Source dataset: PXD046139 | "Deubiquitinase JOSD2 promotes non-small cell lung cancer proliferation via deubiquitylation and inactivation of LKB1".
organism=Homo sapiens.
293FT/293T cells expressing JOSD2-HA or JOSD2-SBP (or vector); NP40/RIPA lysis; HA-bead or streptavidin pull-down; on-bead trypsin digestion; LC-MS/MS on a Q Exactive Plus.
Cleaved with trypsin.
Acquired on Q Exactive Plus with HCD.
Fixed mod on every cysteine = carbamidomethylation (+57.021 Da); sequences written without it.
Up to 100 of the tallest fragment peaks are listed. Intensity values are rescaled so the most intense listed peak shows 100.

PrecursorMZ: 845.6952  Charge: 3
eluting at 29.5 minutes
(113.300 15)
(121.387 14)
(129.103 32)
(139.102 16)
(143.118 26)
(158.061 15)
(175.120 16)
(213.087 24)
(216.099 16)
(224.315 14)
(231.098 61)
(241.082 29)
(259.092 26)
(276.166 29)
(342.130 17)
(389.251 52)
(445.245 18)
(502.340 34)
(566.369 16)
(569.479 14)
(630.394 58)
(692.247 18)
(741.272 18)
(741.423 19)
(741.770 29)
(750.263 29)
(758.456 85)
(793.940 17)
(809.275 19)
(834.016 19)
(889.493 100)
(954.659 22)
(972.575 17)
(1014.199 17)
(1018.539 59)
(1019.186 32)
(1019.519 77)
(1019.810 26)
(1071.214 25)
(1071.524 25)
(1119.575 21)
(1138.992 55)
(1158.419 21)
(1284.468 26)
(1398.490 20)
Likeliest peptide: EETEENSHCDANTEMQQILTR
ID confidence: 0.99
Runners-up: -
Monoisotopic mass: 2534.0649 Da; Error: -0.5 ppm; Matched intensity: 57%; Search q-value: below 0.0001; Protein match: Nucleolar GTP-binding protein 2 (GNL2, Q13823); Position in protein: 508-528; Taxon: Homo sapiens; Measured neutral mass: 2534.064 Da; Order not shown by the fragments: T3-N12
Peak labels: 175.120 is y1; 276.166 is y2; 389.251 is y3; 502.340 is y4; 630.394 is y5; 758.456 is y6; 889.493 is y7; 445.245 is y7(2+); 1018.539 is y8; 1119.575 is y9; 1138.992 is y19(2+); 259.092 is b2; 741.423 is y6-17; 241.082 is b2-18; 342.130 is b3-18; 1284.468 is b11-18; 1398.490 is b12-18; 750.263 is b13-18(2+); 231.098 is a2; 216.099 is int. NT